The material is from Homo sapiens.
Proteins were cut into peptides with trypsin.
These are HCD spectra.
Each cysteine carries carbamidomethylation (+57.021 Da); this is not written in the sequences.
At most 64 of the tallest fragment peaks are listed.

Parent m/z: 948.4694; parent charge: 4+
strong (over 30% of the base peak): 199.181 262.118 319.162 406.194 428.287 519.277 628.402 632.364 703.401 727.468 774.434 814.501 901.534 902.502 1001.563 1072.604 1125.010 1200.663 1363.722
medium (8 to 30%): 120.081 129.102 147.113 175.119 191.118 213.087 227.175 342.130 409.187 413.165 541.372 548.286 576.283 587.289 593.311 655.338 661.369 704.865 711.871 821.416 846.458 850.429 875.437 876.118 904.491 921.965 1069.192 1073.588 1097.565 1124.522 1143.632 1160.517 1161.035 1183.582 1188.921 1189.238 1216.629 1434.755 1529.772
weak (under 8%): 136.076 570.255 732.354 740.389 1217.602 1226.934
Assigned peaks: 901.53 -> y9, 628.40 -> y6, 428.29 -> y4, 199.18 -> a2, 814.50 -> y8, 727.47 -> y7, 120.08 -> immonium F, 227.18 -> b2, 147.11 -> y1, 129.10 -> y1-H2O, 587.29 -> b5, 541.37 -> y5, 570.26 -> b5-NH3
Proposed sequence: LLDNMAEFFRPTEQDLQHGNSMNSLSSVSLPLAK selected as M+1 (0.60); else LLDNMAEFFRPTEQDLQHGNSMN[Deamidated]SLSSVSLPLAK (0.15); else LLDNMAEFFRPTEQDLQHGN[Deamidated]SMNSLSSVSLPLAK (0.05)
Measured neutral mass: 3789.848 Da (M+1 peak)